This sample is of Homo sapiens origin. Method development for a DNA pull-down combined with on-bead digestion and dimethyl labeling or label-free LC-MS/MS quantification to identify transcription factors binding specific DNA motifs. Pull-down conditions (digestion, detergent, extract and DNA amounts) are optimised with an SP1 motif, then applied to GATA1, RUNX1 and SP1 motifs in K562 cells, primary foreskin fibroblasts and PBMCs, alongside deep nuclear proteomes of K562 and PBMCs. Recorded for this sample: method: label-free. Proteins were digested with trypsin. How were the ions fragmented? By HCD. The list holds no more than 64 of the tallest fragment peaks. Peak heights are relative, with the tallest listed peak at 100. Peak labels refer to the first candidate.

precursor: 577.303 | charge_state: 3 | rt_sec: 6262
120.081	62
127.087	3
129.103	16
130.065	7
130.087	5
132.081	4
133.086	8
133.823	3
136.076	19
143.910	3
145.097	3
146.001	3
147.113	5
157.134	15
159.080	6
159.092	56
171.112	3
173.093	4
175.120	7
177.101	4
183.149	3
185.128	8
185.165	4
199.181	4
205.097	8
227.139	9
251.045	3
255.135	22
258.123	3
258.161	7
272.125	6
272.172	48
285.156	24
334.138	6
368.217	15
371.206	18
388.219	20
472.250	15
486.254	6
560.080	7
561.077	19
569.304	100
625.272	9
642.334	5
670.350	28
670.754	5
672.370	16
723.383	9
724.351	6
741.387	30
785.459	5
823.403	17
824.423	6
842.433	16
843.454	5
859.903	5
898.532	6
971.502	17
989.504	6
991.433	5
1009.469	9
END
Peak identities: y1 175.120; y2 272.172; y4 472.250; y5 569.304; y5^2+ 285.156; y6 670.350; y8 842.433; b2 185.128; b3 371.206; b6 642.334; b7 741.387; b9 989.504; y7-NH3 724.351; y8-H2O 824.423; y9-H2O^2+ 486.254; b7-H2O 723.383; b9-H2O 971.502; a2 157.134; int. TA-CO 145.097; int. TA 173.093; int. AW 258.123; int. VGD 272.125; Imm-F 120.081; Imm-W 159.092
Best hit: LAWVGDVFTATPAEPR
Match confidence: high, 99%
Modified residues: none | Elemental formula: C80H120N20O23 | Monoisotopic mass: 1728.8835 Da | Source protein: Protein PRRC2A (PRRC2A, P48634) | Position in protein: 789-804 | Measured neutral mass: 1728.887 Da | Order taken from the database: L1-A2, V4-D6, A13-E14